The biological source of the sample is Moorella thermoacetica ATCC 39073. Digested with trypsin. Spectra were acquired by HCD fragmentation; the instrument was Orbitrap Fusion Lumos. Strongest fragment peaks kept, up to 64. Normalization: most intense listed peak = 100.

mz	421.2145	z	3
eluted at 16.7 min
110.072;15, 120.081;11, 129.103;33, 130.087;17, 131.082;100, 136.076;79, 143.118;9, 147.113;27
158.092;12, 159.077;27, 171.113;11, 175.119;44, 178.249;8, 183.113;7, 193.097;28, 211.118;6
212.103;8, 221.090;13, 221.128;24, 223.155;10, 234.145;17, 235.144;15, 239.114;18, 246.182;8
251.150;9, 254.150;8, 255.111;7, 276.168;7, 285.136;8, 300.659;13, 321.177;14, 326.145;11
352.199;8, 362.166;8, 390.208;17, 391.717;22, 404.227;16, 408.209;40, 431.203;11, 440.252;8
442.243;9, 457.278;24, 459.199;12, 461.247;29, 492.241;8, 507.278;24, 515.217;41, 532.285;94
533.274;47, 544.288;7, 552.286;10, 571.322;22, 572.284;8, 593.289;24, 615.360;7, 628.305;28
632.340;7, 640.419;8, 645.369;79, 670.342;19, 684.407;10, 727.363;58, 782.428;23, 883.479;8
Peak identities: 110.072 imm. H; 131.082 a2; 136.076 imm. Y; 158.092 y1-NH3; 159.077 b2; 175.119 y1; 193.097 int. GY-CO; 211.118 int. TH-CO; 221.090 int. GY; 223.155 int. HL-CO; 239.114 int. TH; 251.150 int. HL; 352.199 int. THL; 390.208 y4; 391.717 y8++; 442.243 y9++; 459.199 int. GYTH; 461.247 y5; 532.285 y6; 552.286 y11++; 645.369 y7; 782.428 y8; 883.479 y9
Best hit: SAGYTHLAAGSAR
P(correct): 0.99
Modified residues: none
Monoisotopic mass: 1260.6211 Da
Precursor mass error: +0.5 ppm
Matched intensity: 49%
Cleavages seen: 8 of 12
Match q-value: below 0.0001
Order taken from the database: S1-A2, G3-Y4, G10-A12
Likely also present: LGYVSSSK (2+, m/z 420.73): 147.113 y1; 171.113 b2; 234.145 y2; 321.177 y3; 408.209 y4; 507.278 y5; 670.342 y6; 727.363 y7